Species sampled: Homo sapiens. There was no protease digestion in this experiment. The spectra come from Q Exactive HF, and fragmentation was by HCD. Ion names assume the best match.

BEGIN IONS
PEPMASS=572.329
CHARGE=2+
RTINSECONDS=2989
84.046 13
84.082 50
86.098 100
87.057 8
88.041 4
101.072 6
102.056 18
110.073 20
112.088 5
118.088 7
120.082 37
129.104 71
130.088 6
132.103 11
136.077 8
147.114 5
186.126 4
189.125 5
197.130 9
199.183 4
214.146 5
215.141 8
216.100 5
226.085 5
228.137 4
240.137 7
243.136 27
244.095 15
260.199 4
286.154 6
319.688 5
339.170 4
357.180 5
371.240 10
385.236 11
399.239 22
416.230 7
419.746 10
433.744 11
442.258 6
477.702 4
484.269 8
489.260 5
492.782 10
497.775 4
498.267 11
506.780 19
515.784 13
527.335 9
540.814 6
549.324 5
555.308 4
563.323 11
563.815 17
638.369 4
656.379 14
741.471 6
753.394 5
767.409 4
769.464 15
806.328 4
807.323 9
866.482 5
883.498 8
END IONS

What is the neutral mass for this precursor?
1142.643 Da [(m/z − 1.00728) × 2].

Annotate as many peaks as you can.
132.103 y1; 286.154 b2; 399.239 b3; 527.335 b4; 656.379 b5; 769.464 b6; 385.236 b6²⁺; 442.258 b7²⁺; 506.780 b8²⁺; 243.136 y2-H2O; 357.180 y3-H2O; 638.369 b5-H2O; 319.688 b5-H2O²⁺; 866.482 b7-NH3; 433.744 b7-NH3²⁺; 497.775 b8-H2O²⁺; 498.267 b8-NH3²⁺; 371.240 a3; 741.471 a6; 563.323 precursor-H2O²⁺; 563.815 precursor-NH3²⁺; 216.100 int NE-CO; 226.085 int NE-H2O; 228.137 int LN; 244.095 int NE; 84.046 imm(E-H2O); 84.082 imm(K-NH3); 86.098 imm(L/I); 87.057 imm(N); 102.056 imm(E); 112.088 imm(R-NH3)

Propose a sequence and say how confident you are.
REIKELNEL [99%]

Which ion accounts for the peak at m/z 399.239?
m/z 399.239 = b3; the first 3 residues (REI), charge 1+.

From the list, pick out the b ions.
b2, b3, b4, b5, b6, b7 and b8.

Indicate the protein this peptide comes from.
Leucine-rich repeat flightless-interacting protein 1 (LRRFIP1, Q32MZ4), residues 134 to 142.